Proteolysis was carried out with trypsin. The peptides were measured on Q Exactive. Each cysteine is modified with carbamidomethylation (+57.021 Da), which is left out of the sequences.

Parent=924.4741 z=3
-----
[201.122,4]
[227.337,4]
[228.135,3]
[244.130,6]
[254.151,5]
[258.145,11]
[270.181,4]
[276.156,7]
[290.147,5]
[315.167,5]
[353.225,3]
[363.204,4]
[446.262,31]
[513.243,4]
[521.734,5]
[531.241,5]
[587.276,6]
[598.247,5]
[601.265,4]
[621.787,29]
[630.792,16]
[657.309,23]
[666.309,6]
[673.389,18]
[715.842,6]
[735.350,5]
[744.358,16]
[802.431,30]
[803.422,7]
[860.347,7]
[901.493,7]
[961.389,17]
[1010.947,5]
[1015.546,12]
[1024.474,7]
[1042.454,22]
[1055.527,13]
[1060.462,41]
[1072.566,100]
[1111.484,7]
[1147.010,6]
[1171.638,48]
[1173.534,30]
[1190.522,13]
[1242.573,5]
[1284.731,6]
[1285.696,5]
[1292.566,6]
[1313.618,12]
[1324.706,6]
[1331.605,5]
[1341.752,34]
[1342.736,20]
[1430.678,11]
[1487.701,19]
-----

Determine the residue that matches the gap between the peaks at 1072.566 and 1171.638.
gap=99.072; residue=valine (V); residue mass=99.068

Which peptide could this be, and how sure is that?
TETHEFDTVISAVGIVGNVENLGLEK
Est. probability: 0.99
Close rivals: nothing close

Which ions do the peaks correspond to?
int. TV 201.122; int. NL 228.135; y2-H2O 258.145; int. VGI 270.181; y2 276.156; int. SAVG 315.167; y4 446.262; b9-H2O++ 521.734; b10++ 587.276; b5 598.247; b11-H2O++ 621.787; b11++ 630.792; b12-H2O++ 657.309; b12++ 666.309; y6 673.389; b13++ 715.842; b14-H2O++ 735.350; b14++ 744.358; y7 802.431; b7 860.347; y8 901.493; b8 961.389; y9 1015.546; b9-H2O 1042.454; y10-NH3 1055.527; b9 1060.462; y10 1072.566; y11 1171.638; b10 1173.534; b11-H2O 1242.573; y12 1284.731; b12-H2O 1313.618; y13-NH3 1324.706; b12 1331.605; y13 1341.752; b13 1430.678; b14 1487.701

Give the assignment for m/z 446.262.
m/z 446.262, ion y4, the last 4 residues (GLEK), charge 1+.

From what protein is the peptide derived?
Dihydrolipoyl dehydrogenase (Pden_0611, A1AZM9), residues 256 to 281.

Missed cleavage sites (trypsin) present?
The peptide contains none.

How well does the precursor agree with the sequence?
The theoretical m/z is 924.4748, which gives an error of -0.7 ppm.